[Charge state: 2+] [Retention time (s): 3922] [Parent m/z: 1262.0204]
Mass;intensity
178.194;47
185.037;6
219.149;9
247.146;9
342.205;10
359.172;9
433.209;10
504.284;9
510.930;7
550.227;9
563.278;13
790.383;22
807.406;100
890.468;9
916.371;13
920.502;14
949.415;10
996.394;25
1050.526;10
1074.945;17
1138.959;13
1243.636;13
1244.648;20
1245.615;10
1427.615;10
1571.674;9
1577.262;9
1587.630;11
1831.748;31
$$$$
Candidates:
- FVEGVC[+57.0215]PFC[+57.0215]GYEEARGDQC[+57.0215]DK - fairly confident
Mods: carbamidomethylation on C6, carbamidomethylation on C9 and carbamidomethylation on C19 | Calculated mass: 2522.0301 Da | Precursor error: -1.5 ppm | Explained intensity: 29% | Bond coverage: 7 of 20 | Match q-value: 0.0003 | Protein match: Methionine--tRNA ligase, cytoplasmic (MARS1, P56192) | Protein positions: 400-420 | Observed mass: 2522.026 Da
Peaks accounted for: y4 (550.227) | y8 (949.415) | y13 (1587.630) | y15 (1831.748) | y15^2+ (916.371) | y16^2+ (996.394) | y19^2+ (1138.959) | b2 (247.146) | b4 (433.209) | a2 (219.149)

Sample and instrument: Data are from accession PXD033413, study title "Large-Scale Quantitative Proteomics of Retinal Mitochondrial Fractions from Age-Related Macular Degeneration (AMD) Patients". The sample material stems from Homo sapiens. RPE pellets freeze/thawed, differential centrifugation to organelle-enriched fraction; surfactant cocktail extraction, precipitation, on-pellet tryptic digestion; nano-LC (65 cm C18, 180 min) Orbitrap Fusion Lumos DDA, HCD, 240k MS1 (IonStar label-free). The sample: material: retinal pigment epithelium, organelle-enriched fraction; clinical group: early AMD (Minnesota Grading System stage 2). Cleaved with trypsin. Tandem mass spectra were obtained on Orbitrap Fusion Lumos.